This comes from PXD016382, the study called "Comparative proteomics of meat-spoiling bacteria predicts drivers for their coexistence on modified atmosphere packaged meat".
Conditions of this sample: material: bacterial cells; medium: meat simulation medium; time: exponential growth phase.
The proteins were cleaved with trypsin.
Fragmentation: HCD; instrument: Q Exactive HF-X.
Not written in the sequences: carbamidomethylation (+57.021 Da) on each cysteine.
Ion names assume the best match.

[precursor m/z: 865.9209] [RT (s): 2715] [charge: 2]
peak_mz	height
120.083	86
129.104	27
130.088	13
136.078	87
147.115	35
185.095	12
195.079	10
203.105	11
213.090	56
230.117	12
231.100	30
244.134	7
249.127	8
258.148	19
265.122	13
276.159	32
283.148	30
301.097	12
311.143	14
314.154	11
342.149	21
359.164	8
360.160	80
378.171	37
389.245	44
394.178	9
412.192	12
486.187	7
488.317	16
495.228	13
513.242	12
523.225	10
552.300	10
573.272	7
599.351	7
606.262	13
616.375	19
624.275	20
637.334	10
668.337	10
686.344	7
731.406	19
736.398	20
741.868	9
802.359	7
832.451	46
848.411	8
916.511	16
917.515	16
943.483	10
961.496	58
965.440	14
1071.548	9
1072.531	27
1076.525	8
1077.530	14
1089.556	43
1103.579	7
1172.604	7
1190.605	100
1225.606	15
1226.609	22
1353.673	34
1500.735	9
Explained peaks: y(1) +K (147.12) | y(2) +E (276.16) | y(3) +L (389.25) | y(4) +V (488.32) | y(5) +Q (616.38) | y(6) +D (731.41) | y(7) +T (832.45) | y(8) +E (961.50) | y(9) +Q (1089.56) | y(10) +T (1190.61) | y(11) +Y (1353.67) | y(12) +F (1500.74) | b(2) +ET (231.10) | b(3) +F (378.17) | y(1)-H2O (129.10) | y(1)-NH3 (130.09) | y(2)-H2O (258.15) | y(5)-NH3 (599.35) | y(8)-H2O (943.48) | y(9)-H2O (1071.55) | y(9)-NH3 (1072.53) | y(10)-H2O (1172.60) | y(11)-H2O²⁺ (668.34) | y(12)-H2O²⁺ (741.87) | b(2)-H2O (213.09) | b(3)-H2O (360.16) | b(4)-H2O (523.23) | b(5)-H2O (624.28) | a(2) (203.11) | internal TQ (230.12) | internal TF (249.13) | internal YT (265.12) | internal FY-CO (283.15) | internal FY (311.14) | internal TQE (359.16) | internal TFY (412.19) | internal TFYT (513.24) | Imm-F (120.08) | Imm-Y (136.08)
Proposed sequence: ETFYTQETDQVLEK (0.99)
Modifications: none
Chemical formula: C76H115N17O29
Theoretical neutral mass: 1729.8047 Da
Intensity explained: 79%
Bonds covered: 12 of 13
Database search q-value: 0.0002
Source protein: P-type Ca(2+) transporter (RAK27_10050, A0AAW9K9P9)
Location: 9-22
Species: Carnobacterium maltaromaticum
Observed mass: 1729.827 Da
Order not shown by the fragments: E1-T2